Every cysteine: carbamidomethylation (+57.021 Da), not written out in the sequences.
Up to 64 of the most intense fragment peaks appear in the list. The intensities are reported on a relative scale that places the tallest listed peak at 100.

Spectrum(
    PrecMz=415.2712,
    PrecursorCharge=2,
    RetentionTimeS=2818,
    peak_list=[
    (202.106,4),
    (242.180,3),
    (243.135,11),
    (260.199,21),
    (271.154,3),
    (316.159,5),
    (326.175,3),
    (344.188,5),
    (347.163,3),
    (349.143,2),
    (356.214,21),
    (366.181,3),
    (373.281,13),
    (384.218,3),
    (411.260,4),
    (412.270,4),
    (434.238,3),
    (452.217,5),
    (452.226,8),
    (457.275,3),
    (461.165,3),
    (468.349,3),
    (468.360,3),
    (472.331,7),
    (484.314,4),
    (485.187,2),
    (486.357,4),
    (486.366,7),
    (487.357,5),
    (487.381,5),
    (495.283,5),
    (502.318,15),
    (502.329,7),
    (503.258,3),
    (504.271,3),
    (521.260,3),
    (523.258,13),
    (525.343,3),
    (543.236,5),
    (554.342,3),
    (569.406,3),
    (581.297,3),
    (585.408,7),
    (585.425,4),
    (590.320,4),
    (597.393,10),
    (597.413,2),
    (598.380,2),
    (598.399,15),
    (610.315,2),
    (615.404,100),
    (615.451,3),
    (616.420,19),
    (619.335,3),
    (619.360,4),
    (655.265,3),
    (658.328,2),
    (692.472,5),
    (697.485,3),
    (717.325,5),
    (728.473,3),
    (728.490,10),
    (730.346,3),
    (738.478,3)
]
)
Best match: TIELLKI
Conf.: 0.90
Calculated monoisotopic mass: 828.5321 Da | Error: -5.1 ppm | Matched intensity: 40% | Cleavages seen: 5 of 6 | Organism: Chryseobacterium nematophagum | Neutral mass: 828.528 Da | Order taken from the database: K6-I7
Ion assignments: 615.404 y_5; 260.199 y_2; 373.281 y_3; 728.490 y_6; 597.393 y_5-H2O; 486.366 y_4; 344.188 b_3; 484.314 internal-ELLK; 457.275 b_4; 326.175 b_3-H2O; 598.380 y_5-NH3

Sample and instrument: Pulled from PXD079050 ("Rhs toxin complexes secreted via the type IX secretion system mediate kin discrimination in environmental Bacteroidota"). Sample origin: Chryseobacterium nematophagum. The peptides result from digestion with trypsin. Data were collected on timsTOF HT.